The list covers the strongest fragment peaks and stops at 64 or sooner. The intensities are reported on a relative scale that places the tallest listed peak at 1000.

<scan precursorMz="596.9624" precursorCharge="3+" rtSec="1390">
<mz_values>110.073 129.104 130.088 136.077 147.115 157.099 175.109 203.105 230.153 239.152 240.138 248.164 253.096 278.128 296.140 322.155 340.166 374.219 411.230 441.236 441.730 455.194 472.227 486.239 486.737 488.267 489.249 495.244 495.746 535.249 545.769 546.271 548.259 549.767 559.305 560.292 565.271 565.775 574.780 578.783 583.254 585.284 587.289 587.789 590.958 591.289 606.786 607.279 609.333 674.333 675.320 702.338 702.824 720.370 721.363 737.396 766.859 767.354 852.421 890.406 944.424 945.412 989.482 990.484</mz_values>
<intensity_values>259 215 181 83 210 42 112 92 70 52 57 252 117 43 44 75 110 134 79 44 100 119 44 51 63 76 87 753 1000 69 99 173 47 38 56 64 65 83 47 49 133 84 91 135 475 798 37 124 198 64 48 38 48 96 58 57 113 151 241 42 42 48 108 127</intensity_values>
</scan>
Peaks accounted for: 239.152 b2-H2O; 240.138 b2-NH3; 374.219 y4; 441.236 b7-H2O^2+; 441.730 b7-NH3^2+; 488.267 y5; 549.767 b9-NH3^2+; 559.305 y6; 590.958 prec-H2O^3+; 591.289 prec-NH3^3+; 606.786 b10-H2O^2+; 607.279 b10-NH3^2+; 674.333 y7; 702.338 y13^2+; 766.859 y14^2+; 767.354 y14^2+ iso1; 890.406 y9
Interpretation: QKEERLDSEDANGAAR
Assignment confidence: 0.90
Mods: none
Elemental formula: C70H117N25O30
Calculated monoisotopic mass: 1787.8398 Da
Error: +14.3 ppm
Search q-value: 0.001
Order taken from the database: Q1-K2, E4-D7, S8-E9, G13-R16

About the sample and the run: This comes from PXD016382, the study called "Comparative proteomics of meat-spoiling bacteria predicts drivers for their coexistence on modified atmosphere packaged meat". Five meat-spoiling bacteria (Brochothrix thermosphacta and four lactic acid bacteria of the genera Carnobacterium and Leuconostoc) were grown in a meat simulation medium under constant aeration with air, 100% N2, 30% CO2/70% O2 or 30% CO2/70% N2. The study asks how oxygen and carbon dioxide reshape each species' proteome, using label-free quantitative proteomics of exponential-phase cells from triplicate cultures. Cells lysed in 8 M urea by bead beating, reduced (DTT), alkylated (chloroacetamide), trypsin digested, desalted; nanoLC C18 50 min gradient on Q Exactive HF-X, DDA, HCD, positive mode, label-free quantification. Sample details: material: bacterial cells; medium: meat simulation medium; time: exponential growth phase. Digestion enzyme: trypsin. Instrument: Q Exactive HF-X; fragmentation: HCD.